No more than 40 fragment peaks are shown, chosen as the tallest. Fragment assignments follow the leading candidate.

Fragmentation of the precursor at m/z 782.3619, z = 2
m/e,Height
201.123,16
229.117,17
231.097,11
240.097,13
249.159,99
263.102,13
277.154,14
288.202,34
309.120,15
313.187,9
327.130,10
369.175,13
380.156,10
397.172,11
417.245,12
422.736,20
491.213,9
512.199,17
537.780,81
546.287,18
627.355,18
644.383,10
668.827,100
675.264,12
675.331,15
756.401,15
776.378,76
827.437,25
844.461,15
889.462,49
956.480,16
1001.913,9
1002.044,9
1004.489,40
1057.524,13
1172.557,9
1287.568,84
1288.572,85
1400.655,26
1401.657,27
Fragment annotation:
| m/z | ion |
|---|---|
| 288.202 | y2 |
| 417.245 | y3 |
| 546.287 | y4 |
| 675.331 | y5 |
| 776.378 | y6 |
| 889.462 | y7 |
| 1004.489 | y8 |
| 1287.568 | y11 |
| 1400.655 | y12 |
| 277.154 | b2 |
| 675.264 | b6 |
| 249.159 | a2 |
| 201.123 | int(DI-CO) |
| 229.117 | int(DI) |
| 231.097 | int(TE) |
| 397.172 | int(LN(-17.03)GE) |
| 1288.572 | y11 M+1 |
| 1401.657 | y12 M+1 |
Candidate peptides:
1) YLN(-17.03)GEDITEEEIR (favoured)
Precursor neutral mass: 1562.709 Da

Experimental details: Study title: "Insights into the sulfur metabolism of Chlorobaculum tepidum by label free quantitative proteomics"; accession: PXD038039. The biological source of the sample is Chlorobaculum tepidum TLS. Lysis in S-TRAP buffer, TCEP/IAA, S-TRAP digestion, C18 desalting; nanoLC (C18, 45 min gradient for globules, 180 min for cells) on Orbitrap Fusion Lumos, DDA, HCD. Conditions of this sample: material: whole cell lysate; time: 20 hours post incubation. The digest was prepared with trypsin. Acquired with HCD fragmentation.